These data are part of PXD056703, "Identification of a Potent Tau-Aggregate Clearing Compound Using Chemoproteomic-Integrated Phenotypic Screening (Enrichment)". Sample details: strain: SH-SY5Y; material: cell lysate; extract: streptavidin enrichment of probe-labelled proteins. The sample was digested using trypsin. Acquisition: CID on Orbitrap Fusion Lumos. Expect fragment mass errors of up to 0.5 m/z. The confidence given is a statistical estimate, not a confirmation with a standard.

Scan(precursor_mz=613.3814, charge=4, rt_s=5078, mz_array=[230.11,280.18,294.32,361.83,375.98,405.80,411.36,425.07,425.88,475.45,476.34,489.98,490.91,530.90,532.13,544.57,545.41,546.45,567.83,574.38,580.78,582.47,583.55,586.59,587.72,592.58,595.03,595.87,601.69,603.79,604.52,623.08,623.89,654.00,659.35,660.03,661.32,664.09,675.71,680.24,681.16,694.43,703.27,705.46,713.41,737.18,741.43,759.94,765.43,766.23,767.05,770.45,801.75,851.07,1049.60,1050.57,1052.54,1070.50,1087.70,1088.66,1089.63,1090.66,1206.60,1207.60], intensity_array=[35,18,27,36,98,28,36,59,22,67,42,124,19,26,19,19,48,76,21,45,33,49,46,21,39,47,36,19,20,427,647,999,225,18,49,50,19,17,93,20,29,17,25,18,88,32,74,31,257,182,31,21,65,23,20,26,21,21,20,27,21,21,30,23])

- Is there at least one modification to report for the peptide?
  Yes, specifically a TMT 6/10/11-plex tag on the N-terminus, a TMT 6/10/11-plex tag on K1, a TMT 6/10/11-plex tag on K9 and a TMT 6/10/11-plex tag on K13.

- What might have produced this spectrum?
  - [TMT6plex]-K[TMT6plex]YVELDPSK[TMT6plex]VEVK[TMT6plex]: 0.99

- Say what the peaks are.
  475.45 (y2+); 604.52 (y3+); 574.38 (y6++); 623.08 (y7++); 737.18 (y9++); 801.75 (y10++); 851.07 (y11++); 375.98 (b2++); 489.98 (b4++); 546.45 (b5++); 603.79 (b6++)